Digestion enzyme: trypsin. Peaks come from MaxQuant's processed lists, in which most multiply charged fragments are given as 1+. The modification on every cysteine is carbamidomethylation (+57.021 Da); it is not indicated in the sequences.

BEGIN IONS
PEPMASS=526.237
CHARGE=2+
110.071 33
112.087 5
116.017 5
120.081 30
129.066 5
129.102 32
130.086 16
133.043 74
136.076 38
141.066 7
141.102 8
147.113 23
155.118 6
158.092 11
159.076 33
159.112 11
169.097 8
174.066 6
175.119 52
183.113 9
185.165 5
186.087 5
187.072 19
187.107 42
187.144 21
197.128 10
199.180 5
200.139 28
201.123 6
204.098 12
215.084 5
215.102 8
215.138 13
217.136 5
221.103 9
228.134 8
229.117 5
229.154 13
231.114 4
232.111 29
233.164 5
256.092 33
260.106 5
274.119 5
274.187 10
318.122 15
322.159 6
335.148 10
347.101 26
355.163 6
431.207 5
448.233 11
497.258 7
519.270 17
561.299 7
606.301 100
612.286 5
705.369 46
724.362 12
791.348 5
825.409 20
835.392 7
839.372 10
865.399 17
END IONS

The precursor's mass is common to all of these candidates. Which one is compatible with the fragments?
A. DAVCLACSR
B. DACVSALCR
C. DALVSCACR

Option B, DACVSALCR. Counting the matched b and y ions gives 4 for A, 9 for B and 4 for C.

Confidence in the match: firm
Identified fragments:
112.087 → Imm-R-NH3
133.043 → Imm-C(cam)
158.092 → y1-NH3
159.076 → a2
175.119 → y1
187.072 → b2
318.122 → y2-NH3
335.148 → y2
347.101 → b3
431.207 → y3-NH3
448.233 → y3
519.270 → y4
606.301 → y5
705.369 → y6
865.399 → y7